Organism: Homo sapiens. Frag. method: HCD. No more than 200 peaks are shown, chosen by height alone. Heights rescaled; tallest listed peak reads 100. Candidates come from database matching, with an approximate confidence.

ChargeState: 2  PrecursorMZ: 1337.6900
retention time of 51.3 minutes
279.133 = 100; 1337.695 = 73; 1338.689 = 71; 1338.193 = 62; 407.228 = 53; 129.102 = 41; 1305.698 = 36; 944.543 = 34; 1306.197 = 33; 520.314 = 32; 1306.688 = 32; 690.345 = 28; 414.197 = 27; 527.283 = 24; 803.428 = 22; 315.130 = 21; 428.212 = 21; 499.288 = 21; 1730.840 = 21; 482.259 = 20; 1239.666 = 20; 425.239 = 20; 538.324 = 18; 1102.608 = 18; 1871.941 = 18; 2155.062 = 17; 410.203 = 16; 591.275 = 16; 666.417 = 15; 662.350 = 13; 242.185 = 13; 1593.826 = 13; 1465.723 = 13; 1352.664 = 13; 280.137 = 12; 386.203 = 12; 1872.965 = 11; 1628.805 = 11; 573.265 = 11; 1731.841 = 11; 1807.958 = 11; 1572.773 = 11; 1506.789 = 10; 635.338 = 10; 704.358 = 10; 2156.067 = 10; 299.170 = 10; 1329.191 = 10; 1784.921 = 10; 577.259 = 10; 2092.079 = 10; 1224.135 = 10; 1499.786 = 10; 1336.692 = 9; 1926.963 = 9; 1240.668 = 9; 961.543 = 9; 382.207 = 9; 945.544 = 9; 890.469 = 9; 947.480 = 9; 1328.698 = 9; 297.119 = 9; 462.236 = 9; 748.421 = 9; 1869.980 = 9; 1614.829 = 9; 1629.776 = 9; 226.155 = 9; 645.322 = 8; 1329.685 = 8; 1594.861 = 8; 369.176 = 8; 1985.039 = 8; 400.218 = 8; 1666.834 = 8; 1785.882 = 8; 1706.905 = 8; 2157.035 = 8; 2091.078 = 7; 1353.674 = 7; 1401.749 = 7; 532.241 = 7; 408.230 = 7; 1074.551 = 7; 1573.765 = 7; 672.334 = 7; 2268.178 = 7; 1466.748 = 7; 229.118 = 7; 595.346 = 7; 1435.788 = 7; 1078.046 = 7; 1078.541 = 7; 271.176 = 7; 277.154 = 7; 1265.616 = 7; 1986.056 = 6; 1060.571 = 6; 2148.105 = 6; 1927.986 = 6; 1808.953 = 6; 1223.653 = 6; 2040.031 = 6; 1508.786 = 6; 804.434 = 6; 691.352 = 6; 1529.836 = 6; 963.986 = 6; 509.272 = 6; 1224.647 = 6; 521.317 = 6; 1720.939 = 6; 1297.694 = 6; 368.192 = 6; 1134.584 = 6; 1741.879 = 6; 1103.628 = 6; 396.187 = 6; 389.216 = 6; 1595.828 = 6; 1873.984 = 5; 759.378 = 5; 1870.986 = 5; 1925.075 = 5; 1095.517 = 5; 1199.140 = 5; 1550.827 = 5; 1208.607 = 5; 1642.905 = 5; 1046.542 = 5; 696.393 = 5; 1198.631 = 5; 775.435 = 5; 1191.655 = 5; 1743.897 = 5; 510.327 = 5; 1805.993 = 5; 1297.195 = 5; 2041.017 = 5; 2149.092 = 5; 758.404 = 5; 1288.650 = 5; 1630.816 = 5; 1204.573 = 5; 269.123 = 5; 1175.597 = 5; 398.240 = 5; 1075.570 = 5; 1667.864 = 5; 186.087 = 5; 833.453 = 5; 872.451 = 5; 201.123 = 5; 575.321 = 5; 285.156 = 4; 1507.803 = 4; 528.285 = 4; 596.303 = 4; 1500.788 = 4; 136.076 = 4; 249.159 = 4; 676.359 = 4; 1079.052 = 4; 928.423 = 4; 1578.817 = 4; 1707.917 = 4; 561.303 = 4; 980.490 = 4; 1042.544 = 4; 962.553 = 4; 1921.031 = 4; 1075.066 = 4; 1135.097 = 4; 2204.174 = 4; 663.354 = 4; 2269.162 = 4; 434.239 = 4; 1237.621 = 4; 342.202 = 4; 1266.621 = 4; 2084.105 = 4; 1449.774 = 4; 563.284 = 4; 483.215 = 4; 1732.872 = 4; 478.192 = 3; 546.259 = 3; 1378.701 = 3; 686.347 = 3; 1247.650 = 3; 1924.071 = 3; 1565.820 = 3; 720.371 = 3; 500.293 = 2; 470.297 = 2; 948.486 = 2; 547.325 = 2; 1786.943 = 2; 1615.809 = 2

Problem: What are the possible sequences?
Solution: VEGGAIYLSGIDM[Oxidation]IHGTPVLDIKPY, firm

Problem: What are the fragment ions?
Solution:
279.133: y2 +PY
407.228: y3 +K
520.314: y4 +I
635.338: y5 +D
748.421: y6 +L
944.543: y8 +PV
1102.608: y10 +GT
1239.666: y11 +H
1499.786: y13 +M[Oxidation]I
1614.829: y14 +D
1784.921: y16 +GI
1871.941: y17 +S
1985.039: y18 +L
2148.105: y19 +Y
1074.551: y19²⁺
1223.653: y23²⁺
229.118: b2 +VE
414.197: b5 +GGA
527.283: b6 +I
690.345: b7 +Y
803.428: b8 +L
890.469: b9 +S
947.480: b10 +G
1060.571: b11 +I
1175.597: b12 +D
1572.773: b15 +M[Oxidation]IH
1629.776: b16 +G
1730.840: b17 +T
1926.963: b19 +PV
963.986: b19²⁺
2040.031: b20 +L
2155.062: b21 +D
1078.046: b21²⁺
2268.178: b22 +I
1134.584: b22²⁺
1198.631: b23²⁺ +K
389.216: y3-H2O
1435.788: y13-CH4SO
1550.827: y14-CH4SO
1807.958: y17-CH4SO
1921.031: y18-CH4SO
2084.105: y19-CH4SO
396.187: b5-H2O
509.272: b6-H2O
672.334: b7-H2O
872.451: b9-H2O
1042.544: b11-H2O
1666.834: b17-CH4SO
2091.078: b21-CH4SO
201.123: a2
386.203: a5
499.288: a6
662.350: a7
775.435: a8
1305.698: precursor-CH4SO²⁺
1328.698: precursor-H2O²⁺
1337.695: precursor²⁺
186.087: internal GGA
226.155: internal KP
242.185: internal IK
249.159: internal IY-CO
277.154: internal IY
299.170: internal GGAI
315.130: internal EGGA
342.202: internal LDI
425.239: internal PVLD
470.297: internal LDIK
538.324: internal PVLDI
666.417: internal PVLDIK
136.076: immonium Y
280.137: y2 iso1
408.230: y3 iso1
500.293: a6 iso1
521.317: y4 iso1
528.285: b6 iso1
663.354: a7 iso1
691.352: b7 iso1
804.434: b8 iso1
945.544: y8 iso1
948.486: b10 iso1
1078.541: b21²⁺ iso1
1079.052: b21²⁺ iso2
1199.140: b23²⁺ iso1
1240.668: y11 iso1
1306.197: precursor-CH4SO²⁺ iso1
1306.688: precursor-CH4SO²⁺ iso2
1329.191: precursor-H2O²⁺ iso1
1329.685: precursor-H2O²⁺ iso2
1338.193: precursor²⁺ iso1
1338.689: precursor²⁺ iso2
1500.788: y13 iso1
1573.765: b15 iso1
1731.841: b17 iso1
1808.953: y17-CH4SO iso1
1986.056: y18 iso1
2041.017: b20 iso1
2092.079: b21-CH4SO iso1
2149.092: y19 iso1
2156.067: b21 iso1

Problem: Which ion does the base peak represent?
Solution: m/z 279.133 represents y2, namely the last 2 residues (PY), charge 1+.

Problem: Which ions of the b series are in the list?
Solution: b2, b5, b6, b7, b8, b9, b10, b11, b12, b15, b16, b17, b19, b20, b21, b22 and b23.